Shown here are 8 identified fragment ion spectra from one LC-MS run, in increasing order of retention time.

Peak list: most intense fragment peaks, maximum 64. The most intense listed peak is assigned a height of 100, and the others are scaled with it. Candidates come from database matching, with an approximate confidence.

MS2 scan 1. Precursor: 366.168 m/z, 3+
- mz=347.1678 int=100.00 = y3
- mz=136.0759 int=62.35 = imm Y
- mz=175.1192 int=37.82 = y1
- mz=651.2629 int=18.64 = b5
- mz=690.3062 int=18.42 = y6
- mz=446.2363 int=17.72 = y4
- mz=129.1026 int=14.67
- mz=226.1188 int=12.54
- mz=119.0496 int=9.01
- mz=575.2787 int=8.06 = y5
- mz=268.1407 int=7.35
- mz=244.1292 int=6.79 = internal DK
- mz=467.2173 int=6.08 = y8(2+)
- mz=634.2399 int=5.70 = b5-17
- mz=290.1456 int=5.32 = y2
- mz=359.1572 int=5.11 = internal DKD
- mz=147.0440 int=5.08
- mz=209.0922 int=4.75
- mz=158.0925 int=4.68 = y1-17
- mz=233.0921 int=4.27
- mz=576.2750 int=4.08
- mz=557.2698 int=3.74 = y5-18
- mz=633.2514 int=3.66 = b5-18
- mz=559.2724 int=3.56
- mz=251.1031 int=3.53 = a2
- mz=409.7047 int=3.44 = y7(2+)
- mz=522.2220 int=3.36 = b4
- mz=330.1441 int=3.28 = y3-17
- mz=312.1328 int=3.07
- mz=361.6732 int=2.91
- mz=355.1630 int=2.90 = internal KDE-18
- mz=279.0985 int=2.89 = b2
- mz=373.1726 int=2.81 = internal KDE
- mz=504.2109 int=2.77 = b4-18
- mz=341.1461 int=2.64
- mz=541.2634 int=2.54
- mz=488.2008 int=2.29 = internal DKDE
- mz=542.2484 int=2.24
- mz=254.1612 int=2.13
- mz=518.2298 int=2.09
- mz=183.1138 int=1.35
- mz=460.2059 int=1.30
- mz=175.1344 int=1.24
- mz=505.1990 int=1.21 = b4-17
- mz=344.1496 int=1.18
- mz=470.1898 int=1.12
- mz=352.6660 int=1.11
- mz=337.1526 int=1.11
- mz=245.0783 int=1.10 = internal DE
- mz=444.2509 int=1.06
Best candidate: YDKDEVGDR 99%
PTMs: none
Elemental formula: C45H69N13O19
Calculated monoisotopic mass: 1095.4833 Da
Order not fixed by the main ion series: none

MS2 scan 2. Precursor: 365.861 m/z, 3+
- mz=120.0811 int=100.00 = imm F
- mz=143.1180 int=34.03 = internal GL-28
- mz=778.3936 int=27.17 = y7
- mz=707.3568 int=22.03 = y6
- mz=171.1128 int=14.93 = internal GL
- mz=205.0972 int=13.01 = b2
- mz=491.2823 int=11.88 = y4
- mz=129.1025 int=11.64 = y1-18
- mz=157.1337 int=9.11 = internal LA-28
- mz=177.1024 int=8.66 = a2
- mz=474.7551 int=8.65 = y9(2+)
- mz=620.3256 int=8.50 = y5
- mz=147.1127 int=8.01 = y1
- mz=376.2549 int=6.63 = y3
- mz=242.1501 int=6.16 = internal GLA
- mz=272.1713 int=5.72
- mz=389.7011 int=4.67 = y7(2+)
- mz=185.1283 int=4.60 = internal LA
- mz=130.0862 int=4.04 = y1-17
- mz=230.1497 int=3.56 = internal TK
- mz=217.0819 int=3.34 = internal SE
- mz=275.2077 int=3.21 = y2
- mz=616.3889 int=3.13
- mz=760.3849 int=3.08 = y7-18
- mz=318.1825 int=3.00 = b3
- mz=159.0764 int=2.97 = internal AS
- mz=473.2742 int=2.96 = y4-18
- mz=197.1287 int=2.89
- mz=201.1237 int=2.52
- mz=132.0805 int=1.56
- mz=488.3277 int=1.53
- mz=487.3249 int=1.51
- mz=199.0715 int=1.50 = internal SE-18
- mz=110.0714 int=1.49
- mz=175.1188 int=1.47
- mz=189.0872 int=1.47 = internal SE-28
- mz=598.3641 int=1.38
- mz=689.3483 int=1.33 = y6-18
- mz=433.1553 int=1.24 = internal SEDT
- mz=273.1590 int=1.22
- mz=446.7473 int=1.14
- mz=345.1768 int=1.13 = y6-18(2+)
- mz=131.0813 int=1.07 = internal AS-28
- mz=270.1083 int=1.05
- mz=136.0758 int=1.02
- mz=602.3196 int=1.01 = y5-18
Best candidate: FGLASEDTKK 99%
PTMs: none
Elemental formula: C48H78N12O17
Calculated monoisotopic mass: 1094.5608 Da
Order not fixed by the main ion series: none

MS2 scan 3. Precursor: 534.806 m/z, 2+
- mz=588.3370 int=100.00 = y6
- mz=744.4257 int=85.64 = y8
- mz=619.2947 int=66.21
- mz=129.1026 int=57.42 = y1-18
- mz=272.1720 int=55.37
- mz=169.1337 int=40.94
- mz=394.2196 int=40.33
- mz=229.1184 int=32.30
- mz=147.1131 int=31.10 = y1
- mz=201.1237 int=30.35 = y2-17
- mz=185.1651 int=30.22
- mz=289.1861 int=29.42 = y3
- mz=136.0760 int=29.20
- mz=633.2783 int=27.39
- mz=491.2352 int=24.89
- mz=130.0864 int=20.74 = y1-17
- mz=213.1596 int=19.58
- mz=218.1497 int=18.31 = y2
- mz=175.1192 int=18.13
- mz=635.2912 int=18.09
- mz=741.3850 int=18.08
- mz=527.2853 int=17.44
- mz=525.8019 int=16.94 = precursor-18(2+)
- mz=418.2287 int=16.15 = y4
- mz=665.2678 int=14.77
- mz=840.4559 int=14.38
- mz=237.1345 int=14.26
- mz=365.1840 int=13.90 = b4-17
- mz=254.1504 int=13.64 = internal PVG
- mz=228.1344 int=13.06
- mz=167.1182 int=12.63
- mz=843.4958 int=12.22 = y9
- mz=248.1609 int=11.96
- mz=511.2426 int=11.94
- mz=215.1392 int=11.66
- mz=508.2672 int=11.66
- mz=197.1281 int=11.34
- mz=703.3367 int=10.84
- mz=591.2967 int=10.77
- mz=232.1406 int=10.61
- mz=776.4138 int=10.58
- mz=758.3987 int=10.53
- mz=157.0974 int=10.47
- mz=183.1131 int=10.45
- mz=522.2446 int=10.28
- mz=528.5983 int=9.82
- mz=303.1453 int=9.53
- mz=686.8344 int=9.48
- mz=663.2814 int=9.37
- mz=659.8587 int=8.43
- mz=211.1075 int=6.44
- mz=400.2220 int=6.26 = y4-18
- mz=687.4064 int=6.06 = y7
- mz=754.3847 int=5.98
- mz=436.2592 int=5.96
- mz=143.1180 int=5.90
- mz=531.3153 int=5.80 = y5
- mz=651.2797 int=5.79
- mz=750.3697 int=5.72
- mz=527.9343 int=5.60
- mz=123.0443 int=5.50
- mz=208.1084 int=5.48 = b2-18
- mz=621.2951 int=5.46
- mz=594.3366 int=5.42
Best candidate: QPVGVGLEAAK 99%
PTMs: none
Elemental formula: C47H81N13O15
Calculated monoisotopic mass: 1067.5975 Da
Order not fixed by the main ion series: Q1-P2

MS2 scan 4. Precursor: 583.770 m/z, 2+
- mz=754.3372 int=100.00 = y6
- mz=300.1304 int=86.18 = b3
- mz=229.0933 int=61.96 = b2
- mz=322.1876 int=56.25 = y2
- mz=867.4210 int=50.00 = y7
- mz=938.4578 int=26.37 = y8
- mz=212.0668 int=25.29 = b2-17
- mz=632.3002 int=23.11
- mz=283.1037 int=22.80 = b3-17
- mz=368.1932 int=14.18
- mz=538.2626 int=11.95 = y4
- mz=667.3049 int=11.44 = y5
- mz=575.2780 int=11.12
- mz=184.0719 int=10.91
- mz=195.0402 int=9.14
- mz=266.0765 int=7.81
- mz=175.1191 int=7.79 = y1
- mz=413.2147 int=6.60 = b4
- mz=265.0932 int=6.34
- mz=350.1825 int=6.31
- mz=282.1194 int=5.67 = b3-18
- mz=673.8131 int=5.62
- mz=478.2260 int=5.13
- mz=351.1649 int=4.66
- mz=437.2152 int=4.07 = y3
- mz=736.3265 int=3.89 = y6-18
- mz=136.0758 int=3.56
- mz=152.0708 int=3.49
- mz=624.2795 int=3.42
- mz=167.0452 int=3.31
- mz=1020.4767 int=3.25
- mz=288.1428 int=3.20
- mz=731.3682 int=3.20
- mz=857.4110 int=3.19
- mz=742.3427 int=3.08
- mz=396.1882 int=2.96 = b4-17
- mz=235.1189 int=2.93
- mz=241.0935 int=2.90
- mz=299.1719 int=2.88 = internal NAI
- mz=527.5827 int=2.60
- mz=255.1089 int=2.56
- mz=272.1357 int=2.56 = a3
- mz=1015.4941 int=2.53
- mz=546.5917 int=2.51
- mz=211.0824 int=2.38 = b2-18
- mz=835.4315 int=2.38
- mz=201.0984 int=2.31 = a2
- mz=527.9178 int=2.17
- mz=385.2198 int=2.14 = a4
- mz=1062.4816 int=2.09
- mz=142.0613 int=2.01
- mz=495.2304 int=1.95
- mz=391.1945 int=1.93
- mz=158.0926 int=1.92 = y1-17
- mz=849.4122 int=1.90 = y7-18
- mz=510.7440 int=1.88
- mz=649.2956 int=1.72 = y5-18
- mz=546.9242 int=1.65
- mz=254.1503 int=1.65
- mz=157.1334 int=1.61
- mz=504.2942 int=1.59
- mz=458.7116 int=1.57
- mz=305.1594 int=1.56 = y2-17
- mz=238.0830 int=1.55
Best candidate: NNAISETDFR 90%
PTMs: none
Elemental formula: C48H75N15O19
Calculated monoisotopic mass: 1165.5364 Da
Order not fixed by the main ion series: none

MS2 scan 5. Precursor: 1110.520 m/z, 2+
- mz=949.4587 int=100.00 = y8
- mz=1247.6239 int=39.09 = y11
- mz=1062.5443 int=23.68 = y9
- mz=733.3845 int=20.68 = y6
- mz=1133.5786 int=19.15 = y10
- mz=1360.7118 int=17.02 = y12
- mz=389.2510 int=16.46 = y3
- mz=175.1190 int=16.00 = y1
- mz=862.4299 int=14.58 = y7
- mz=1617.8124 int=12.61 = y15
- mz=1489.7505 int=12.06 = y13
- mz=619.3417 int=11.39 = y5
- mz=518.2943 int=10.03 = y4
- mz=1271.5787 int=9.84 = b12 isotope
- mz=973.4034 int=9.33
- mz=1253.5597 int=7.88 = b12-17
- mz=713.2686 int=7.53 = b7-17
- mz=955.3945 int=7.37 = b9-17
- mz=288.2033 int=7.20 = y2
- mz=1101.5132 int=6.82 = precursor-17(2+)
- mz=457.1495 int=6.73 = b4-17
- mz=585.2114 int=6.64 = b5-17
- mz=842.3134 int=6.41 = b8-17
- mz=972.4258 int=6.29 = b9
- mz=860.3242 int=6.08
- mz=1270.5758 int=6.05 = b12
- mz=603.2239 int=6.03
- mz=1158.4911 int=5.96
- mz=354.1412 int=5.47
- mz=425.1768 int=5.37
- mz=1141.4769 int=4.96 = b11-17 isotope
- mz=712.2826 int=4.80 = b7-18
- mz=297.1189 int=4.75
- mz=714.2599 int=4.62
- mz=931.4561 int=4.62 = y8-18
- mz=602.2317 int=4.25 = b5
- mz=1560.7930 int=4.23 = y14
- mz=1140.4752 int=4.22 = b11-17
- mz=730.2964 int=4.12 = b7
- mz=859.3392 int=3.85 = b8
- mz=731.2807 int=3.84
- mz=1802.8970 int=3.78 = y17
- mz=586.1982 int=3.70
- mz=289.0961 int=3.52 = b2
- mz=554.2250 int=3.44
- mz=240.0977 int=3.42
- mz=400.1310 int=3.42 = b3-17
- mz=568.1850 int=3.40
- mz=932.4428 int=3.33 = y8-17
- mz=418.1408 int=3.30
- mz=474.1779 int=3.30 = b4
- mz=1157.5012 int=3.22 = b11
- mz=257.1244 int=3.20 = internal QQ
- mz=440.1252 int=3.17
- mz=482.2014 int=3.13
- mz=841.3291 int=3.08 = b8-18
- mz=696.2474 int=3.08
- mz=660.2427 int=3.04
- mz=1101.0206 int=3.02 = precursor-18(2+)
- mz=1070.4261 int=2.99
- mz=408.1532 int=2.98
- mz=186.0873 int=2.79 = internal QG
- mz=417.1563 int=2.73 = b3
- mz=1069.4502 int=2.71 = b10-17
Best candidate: C[Carbamidomethyl]QQGQGAEINAISENTETLR via the M+1 peak 90%
PTMs: carbamidomethylation on C1
Elemental formula: C88H147N29O36S
Calculated monoisotopic mass: 2218.0284 Da
Order not fixed by the main ion series: C1-Q2

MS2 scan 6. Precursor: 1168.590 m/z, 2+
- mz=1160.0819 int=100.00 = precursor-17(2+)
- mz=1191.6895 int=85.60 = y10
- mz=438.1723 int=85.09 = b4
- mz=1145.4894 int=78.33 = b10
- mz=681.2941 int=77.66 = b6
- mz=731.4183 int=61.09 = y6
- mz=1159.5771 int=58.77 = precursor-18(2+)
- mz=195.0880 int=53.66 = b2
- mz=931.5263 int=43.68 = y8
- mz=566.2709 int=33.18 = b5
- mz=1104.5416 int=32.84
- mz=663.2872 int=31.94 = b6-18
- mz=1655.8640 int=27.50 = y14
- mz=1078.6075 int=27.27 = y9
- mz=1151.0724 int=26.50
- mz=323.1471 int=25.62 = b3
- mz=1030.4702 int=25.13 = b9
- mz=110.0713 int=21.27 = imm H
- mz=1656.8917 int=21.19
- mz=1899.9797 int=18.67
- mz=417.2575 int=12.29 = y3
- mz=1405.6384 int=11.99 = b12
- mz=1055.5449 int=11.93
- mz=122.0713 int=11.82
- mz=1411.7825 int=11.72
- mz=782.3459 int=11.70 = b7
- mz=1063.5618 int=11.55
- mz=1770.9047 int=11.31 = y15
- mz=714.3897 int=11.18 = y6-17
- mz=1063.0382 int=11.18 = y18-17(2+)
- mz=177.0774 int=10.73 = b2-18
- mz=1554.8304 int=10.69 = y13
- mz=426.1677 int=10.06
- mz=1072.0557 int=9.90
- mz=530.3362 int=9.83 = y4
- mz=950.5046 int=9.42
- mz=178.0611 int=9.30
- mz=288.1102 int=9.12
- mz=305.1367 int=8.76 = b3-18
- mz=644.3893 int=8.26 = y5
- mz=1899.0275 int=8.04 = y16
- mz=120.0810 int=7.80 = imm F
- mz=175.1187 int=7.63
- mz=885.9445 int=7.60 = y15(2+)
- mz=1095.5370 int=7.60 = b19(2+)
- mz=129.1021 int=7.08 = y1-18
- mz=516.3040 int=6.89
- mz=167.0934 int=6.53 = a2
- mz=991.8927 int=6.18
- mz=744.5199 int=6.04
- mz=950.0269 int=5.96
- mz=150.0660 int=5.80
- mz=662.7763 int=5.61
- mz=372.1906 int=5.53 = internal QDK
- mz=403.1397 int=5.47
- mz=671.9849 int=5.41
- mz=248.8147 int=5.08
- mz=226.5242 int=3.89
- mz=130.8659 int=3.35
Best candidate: GHQDKDTTFDLFSISNINRK 99%
PTMs: none
Elemental formula: C101H158N30O34
Calculated monoisotopic mass: 2335.1557 Da
Order not fixed by the main ion series: G1-H2, T8-F9, S13-I14, N18-R19

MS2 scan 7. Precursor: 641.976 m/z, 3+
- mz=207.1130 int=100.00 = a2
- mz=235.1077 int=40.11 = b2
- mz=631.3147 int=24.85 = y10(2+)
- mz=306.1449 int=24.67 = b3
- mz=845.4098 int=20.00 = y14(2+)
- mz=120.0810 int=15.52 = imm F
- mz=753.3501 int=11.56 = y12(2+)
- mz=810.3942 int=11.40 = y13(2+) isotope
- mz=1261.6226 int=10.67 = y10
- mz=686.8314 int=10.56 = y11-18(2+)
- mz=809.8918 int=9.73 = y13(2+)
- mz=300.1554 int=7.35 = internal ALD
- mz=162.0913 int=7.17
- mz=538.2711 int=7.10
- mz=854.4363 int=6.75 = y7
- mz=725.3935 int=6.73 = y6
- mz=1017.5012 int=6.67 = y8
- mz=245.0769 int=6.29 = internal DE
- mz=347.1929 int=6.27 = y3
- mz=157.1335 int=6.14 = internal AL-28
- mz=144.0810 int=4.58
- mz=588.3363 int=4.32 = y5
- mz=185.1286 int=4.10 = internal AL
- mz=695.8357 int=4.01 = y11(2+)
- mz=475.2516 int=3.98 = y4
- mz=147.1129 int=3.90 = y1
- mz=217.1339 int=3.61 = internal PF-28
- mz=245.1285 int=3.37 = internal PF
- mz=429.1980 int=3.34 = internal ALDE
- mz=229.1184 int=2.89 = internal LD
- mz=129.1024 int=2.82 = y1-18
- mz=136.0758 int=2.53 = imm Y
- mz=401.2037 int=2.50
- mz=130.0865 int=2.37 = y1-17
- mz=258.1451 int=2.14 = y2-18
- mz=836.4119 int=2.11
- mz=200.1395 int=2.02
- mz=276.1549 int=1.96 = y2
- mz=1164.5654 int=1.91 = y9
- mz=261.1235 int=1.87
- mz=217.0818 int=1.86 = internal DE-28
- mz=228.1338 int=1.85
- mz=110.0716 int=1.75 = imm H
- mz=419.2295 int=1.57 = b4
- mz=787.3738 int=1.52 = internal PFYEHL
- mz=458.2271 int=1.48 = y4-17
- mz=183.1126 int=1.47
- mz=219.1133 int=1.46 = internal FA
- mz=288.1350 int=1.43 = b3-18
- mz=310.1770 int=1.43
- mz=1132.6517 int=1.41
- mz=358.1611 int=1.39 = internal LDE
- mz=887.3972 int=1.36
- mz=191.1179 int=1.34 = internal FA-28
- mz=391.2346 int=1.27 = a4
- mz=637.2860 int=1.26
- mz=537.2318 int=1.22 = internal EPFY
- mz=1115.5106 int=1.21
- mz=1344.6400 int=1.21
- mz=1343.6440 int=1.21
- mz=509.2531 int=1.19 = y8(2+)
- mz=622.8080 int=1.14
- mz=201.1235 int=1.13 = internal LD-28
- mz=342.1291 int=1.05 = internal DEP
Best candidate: SFALDEPFYEHLQAEK 99%
PTMs: none
Elemental formula: C89H126N20O28
Calculated monoisotopic mass: 1922.9050 Da
Order not fixed by the main ion series: S1-F2

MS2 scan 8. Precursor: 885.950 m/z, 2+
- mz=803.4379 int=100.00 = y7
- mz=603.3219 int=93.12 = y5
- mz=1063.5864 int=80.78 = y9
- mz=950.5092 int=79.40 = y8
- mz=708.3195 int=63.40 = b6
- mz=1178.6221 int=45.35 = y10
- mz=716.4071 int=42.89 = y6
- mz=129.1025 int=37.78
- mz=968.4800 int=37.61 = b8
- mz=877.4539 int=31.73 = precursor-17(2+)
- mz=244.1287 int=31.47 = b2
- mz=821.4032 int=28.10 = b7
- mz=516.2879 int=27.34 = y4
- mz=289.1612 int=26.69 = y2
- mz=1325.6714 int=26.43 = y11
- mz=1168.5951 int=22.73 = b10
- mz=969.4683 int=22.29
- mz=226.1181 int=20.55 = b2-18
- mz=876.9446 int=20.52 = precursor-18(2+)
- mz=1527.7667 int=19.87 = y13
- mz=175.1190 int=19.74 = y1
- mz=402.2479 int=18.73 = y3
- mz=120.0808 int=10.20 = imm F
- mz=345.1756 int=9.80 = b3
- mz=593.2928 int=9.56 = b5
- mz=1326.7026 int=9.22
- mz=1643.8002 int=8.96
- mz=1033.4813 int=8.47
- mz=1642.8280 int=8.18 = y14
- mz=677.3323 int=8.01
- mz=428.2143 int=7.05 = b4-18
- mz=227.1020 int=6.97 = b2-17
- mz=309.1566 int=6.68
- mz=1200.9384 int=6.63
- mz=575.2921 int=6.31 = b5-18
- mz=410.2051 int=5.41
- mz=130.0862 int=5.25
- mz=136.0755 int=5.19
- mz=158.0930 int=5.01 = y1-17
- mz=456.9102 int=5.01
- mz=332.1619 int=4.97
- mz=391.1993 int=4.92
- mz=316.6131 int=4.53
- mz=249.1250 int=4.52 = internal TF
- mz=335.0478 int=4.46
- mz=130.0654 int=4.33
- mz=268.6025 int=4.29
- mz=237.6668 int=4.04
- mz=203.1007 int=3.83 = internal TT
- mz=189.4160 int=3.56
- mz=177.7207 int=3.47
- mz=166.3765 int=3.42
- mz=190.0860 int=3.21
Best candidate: KDTTFDLFSISNINR 99%
PTMs: none
Elemental formula: C78H123N21O26
Calculated monoisotopic mass: 1769.8948 Da
Order not fixed by the main ion series: none

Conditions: Source organism: Homo sapiens. These are HCD spectra.